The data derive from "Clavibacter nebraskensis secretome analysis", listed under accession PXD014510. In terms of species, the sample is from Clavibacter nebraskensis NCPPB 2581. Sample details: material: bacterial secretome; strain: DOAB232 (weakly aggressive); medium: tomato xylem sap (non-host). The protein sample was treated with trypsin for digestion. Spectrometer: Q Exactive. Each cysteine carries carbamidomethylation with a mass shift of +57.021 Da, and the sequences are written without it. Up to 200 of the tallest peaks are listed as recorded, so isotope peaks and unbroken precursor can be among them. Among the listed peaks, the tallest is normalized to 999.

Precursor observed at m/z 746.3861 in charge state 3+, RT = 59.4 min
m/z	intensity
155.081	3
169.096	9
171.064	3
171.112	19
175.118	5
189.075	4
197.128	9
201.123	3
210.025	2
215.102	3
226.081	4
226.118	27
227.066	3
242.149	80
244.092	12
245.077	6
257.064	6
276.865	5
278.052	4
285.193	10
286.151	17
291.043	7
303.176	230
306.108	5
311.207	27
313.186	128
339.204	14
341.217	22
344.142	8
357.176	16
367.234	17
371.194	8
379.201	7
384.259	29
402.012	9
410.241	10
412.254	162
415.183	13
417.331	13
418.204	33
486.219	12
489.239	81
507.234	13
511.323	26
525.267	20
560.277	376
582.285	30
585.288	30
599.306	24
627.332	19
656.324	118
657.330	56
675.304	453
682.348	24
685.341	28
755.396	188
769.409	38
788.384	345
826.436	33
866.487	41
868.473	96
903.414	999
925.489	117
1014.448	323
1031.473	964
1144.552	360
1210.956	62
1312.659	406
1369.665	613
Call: AVAAVVDEIGPAIQDLDAADQR
P(correct): 0.99
Mods: none
Elemental formula: C95H157N27O35
Calculated mass: 2236.1335 Da
Explained intensity: 85%
Backbone bonds with an ion: 18 of 21
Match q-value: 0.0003
From protein: Enolase (eno, A0AAI8ZJK3)
Position in protein: 67-88
Species: Clavibacter nebraskensis
Observed mass: 2236.136 Da
Order taken from the database: A1-V2, D7-E8, P11-A12
Fragment ions: y(8) 903.414, y(9) 1031.473, y(13) 1369.665, y(6) 675.304, y(5) 560.277, y(10) 1144.552, y(7) 788.384, y(9)-NH3 1014.448, y(2) 303.176, b(8) 755.396, b(5) 412.254, b(4) 313.186, b(10) 925.489, b(9) 868.473, y(4) 489.239, b(3) 242.149, y(3) 418.204, a(5) 384.259, y(13)++ 685.341, internal GPA 226.118, b(6) 511.323, internal VAAV 341.217, internal PAIQD 525.267, b(2) 171.112, y(2)-NH3 286.151, internal IQD 357.176, internal IGPA 339.204, y(9)-H2O++ 507.234, internal DEIG 415.183, internal QD 244.092, internal PAIQ 410.241, a(4) 285.193, internal PA 169.096, internal VDE 344.142, internal LDAA 371.194, internal DE 245.077, y(1) 175.118, internal DE-H2O 227.066, internal VD 215.102, internal GP 155.081